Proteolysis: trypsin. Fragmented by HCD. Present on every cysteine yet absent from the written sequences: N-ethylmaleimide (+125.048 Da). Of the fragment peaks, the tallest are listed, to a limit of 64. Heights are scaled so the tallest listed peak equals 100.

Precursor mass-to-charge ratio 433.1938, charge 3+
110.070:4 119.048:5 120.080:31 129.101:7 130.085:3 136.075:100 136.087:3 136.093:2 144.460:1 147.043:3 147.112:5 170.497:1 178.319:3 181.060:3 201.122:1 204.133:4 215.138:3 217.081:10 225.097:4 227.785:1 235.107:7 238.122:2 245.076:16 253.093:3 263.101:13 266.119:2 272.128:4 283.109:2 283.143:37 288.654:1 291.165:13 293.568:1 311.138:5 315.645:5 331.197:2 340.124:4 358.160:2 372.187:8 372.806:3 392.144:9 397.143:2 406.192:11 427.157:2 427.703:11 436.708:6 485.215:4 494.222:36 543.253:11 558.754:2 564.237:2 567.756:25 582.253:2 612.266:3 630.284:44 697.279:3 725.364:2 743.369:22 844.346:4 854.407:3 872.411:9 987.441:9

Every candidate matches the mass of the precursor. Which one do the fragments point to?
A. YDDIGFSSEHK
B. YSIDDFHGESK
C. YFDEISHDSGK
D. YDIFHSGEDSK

The answer is YFDEISHDSGK, option C. b and y ions matched to peaks: 3 for A, 2 for B, 16 for C and 2 for D.

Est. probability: 0.99
Annotation: 110.070 is immonium H | 120.080 is immonium F | 129.101 is y1-H2O | 130.085 is y1-NH3 | 136.075 is immonium Y | 147.112 is y1 | 201.122 is int(IS) | 204.133 is y2 | 217.081 is int(DE-CO) | 225.097 is int(SH) | 235.107 is int(FD-CO) | 245.076 is int(DE) | 253.093 is int(HD) | 263.101 is int(FD) | 272.128 is y5^2 | 283.143 is a2 | 291.165 is y3 | 311.138 is b2 | 315.645 is y6^2 | 340.124 is int(SHD) | 358.160 is int(DEI) | 372.187 is y7^2 | 392.144 is int(FDE) | 397.143 is int(HDSG) | 406.192 is y4 | 427.157 is int(SHDS) | 427.703 is y8-H2O^2 | 436.708 is y8^2 | 485.215 is y9-H2O^2 | 494.222 is y9^2 | 543.253 is y5 | 558.754 is y10-H2O^2 | 567.756 is y10^2 | 612.266 is y6-H2O | 630.284 is y6 | 725.364 is y7-H2O | 743.369 is y7 | 854.407 is y8-H2O | 872.411 is y8 | 987.441 is y9